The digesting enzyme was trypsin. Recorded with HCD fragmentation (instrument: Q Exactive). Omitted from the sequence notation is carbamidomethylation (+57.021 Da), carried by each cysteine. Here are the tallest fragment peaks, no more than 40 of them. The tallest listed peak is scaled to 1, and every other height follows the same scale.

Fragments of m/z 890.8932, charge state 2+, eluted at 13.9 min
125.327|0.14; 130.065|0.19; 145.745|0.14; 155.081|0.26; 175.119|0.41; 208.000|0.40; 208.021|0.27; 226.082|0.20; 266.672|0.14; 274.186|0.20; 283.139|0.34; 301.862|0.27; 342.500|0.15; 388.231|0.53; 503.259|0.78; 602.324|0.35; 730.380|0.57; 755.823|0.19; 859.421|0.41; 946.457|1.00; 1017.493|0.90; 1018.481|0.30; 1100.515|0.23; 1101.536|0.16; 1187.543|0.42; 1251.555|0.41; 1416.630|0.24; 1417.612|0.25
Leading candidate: ATQNDSM[Oxidation]ASEQVDNVR
Reliability: 99%
Modifications: oxidation on M7 | Molecular formula: C68H113N23O31S | Monoisotopic mass: 1779.7694 Da | Bond coverage: 10 of 15 | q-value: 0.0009 | Precursor neutral mass: 1779.772 Da | Stretches of unproven order: A1-D5, S6-M7
Fragment matches: 155.081 b2-H2O; 175.119 y1; 274.186 y2; 283.139 b3-H2O; 388.231 y3; 503.259 y4; 602.324 y5; 730.380 y6; 859.421 y7; 946.457 y8; 1017.493 y9; 1251.555 y11; 1416.630 y13-CH4SO